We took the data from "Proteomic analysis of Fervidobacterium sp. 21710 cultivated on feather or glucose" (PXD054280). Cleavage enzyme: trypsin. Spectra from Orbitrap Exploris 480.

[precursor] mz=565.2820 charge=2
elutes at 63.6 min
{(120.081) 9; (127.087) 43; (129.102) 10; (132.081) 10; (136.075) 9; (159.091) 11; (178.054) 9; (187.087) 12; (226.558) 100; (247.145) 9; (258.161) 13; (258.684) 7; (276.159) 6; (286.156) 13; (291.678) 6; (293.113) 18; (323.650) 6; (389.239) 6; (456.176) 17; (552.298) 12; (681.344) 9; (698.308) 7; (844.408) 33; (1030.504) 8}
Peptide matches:
- VWYEYIEK - very strong, 99%
Precursor mass error: +0.3 ppm | Bond coverage: 6 of 7 | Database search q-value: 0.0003 | Neutral mass: 1128.549 Da
Fragment assignments:
{(120.081) 9 (unassigned); (127.087) 43 (unassigned); (129.102) 10 (y1-H2O); (132.081) 10 (unassigned); (136.075) 9 (Imm-Y); (159.091) 11 (Imm-W); (178.054) 9 (unassigned); (187.087) 12 (unassigned); (226.558) 100 (unassigned); (247.145) 9 (unassigned); (258.161) 13 (a2); (258.684) 7 (unassigned); (276.159) 6 (y2); (286.156) 13 (b2); (291.678) 6 (unassigned); (293.113) 18 (unassigned); (323.650) 6 (unassigned); (389.239) 6 (y3); (456.176) 17 (internal-YEY); (552.298) 12 (y4); (681.344) 9 (y5); (698.308) 7 (unassigned); (844.408) 33 (y6); (1030.504) 8 (y7)}